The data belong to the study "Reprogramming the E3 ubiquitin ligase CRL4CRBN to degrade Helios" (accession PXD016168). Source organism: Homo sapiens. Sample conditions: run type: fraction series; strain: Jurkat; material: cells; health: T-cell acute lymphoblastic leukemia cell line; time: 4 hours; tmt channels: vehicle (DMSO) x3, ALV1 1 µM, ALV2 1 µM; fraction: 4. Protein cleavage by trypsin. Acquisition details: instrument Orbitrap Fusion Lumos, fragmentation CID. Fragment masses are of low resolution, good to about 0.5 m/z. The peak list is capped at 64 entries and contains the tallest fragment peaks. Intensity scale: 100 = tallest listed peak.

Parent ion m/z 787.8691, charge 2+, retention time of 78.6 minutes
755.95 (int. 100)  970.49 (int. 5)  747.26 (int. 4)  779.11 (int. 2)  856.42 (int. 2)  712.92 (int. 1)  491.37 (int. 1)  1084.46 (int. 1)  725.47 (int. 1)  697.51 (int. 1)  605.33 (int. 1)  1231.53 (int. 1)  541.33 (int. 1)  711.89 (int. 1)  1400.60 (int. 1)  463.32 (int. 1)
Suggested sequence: (tmt)-NFSFMNPGM(ox)ER
Estimated confidence: probable, 90%
Modified residues: a TMT 6/10/11-plex tag on the N-terminus and oxidation on M9 | Chemical formula: C65[13C]4H104N17[15N]O20S2 | Explained intensity: 9% | Bonds covered: 3 of 10 | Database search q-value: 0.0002 | Protein's organism: Homo sapiens | Observed mass: 1573.724 Da
Identified fragments: b5 = 856.42; b6 = 970.49; b10 = 1400.60; a2 = 463.32; parent-H2O++ = 779.11